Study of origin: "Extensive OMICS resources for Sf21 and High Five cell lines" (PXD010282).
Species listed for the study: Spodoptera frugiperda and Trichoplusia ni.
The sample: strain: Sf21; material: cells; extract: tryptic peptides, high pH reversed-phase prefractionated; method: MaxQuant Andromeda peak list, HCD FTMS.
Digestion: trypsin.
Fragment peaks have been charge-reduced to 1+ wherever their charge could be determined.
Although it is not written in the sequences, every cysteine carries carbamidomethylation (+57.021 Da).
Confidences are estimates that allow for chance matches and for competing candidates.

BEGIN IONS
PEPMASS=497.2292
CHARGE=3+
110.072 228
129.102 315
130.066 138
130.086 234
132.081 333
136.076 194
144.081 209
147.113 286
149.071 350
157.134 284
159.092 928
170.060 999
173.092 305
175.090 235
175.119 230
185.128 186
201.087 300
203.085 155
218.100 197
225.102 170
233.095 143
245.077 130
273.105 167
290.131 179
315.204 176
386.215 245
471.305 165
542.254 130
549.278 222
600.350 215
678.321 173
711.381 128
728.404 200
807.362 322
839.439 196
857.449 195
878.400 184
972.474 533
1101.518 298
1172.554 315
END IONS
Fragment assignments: 147.11 y1+, 315.20 y3+, 471.31 y4+, 600.35 y5+, 728.40 y6+, 857.45 y7+, 972.47 y8+, 1101.52 y9+, 1172.55 y10+, 129.10 y1-H2O+, 130.09 y1-NH3+, 711.38 y6-NH3+, 839.44 y7-H2O+, 542.25 y9-H2O++, 290.13 a2+, 159.09 immonium W
Best hit: WMAEDEQERPAK (99%)
Modified residues: none
Theoretical neutral mass: 1488.6667 Da
Precursor mass error: -0.6 ppm
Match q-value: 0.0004
Precursor neutral mass: 1488.666 Da
Order not fixed by the main ion series: W1-M2, P10-A11